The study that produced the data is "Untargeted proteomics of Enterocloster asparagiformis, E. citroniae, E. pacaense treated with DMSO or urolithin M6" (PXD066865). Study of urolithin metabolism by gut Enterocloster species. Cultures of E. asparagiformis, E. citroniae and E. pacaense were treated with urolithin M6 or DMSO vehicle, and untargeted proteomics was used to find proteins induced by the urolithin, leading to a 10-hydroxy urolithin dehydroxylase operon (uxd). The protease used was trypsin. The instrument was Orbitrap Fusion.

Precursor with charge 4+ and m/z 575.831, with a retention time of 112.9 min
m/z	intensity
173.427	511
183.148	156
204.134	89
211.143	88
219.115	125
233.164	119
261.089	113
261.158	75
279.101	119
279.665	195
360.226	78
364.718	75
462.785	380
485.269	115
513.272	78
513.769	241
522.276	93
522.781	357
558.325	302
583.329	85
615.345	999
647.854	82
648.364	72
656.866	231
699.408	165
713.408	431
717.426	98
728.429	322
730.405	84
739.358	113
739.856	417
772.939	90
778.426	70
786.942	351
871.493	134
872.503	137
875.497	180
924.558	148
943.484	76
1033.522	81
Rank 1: AGIKDPTKPIGSFLFLGPTGVGK, fairly confident, 90%
Chemical formula: C108H174N26O29
Calculated mass: 2299.2940 Da
Explained intensity: 53%
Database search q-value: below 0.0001
Residues whose order the peaks leave open: A1-D5, P6-S12, P18-T19, G20-V21, G22-K23
Peaks accounted for: y7 (615.345), b14^2 (713.408), b15^2 (786.942), y8 (728.429), y6 (558.325), b13^2 (656.866), y6^2 (279.665), y9 (875.497), int. PI-CO (183.148), int. FL-CO (233.164), b5 (485.269), y2 (204.134), int. PI (211.143), b12^2 (583.329), b13-H2O^2 (647.854), y4 (360.226), y8^2 (364.718), int. FL (261.158), b15-NH3^2 (778.426)